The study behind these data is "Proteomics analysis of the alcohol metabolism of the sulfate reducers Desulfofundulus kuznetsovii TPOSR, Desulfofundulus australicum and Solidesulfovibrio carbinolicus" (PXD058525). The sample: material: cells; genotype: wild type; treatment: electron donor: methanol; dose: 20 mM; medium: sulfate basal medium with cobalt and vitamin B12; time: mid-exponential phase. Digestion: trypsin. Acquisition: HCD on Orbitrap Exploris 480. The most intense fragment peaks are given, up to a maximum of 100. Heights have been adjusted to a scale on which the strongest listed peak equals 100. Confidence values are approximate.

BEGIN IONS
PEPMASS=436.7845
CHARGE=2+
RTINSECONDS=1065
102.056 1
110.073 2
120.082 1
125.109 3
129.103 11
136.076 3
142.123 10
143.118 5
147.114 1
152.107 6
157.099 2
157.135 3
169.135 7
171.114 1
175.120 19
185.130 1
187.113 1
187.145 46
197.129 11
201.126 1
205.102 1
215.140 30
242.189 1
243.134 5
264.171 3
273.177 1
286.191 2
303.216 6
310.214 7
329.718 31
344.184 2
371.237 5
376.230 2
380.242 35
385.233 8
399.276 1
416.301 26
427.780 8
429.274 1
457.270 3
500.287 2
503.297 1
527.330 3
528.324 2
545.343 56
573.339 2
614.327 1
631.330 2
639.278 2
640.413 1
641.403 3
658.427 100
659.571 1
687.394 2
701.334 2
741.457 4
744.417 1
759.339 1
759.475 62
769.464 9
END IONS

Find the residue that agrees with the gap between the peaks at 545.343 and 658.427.
The gap equals 113.084 and corresponds to leucine or isoleucine (L/I), which has a residue mass of 113.084.

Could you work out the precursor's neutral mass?
(m/z − 1.00728) × 2 = 871.554 Da.

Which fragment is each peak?
175.120: y1 +R
303.216: y2 +K
416.301: y3 +I
545.343: y4 +E
273.177: y4++
658.427: y5 +L
329.718: y5++
759.475: y6 +T
380.242: y6++
215.140: b2 +LT
457.270: b4 +LE
286.191: y2-NH3
399.276: y3-NH3
527.330: y4-H2O
264.171: y4-H2O++
640.413: y5-H2O
641.403: y5-NH3
371.237: y6-H2O++
197.129: b2-H2O
310.214: b3-H2O
187.145: a2
429.274: a4
427.780: precursor-H2O++
242.189: internal IK
243.134: internal LE
344.184: internal TLE
102.056: Imm-E

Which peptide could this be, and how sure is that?
LTLEIKR - 0.99

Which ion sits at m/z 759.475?
The m/z 759.475 peak is y6, meaning the last 6 residues (TLEIKR), charge 1+.

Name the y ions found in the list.
y1, y2, y3, y4, y5 and y6.

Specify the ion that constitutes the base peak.
At m/z 658.427: y5, corresponding to the last 5 residues (LEIKR), charge 1+.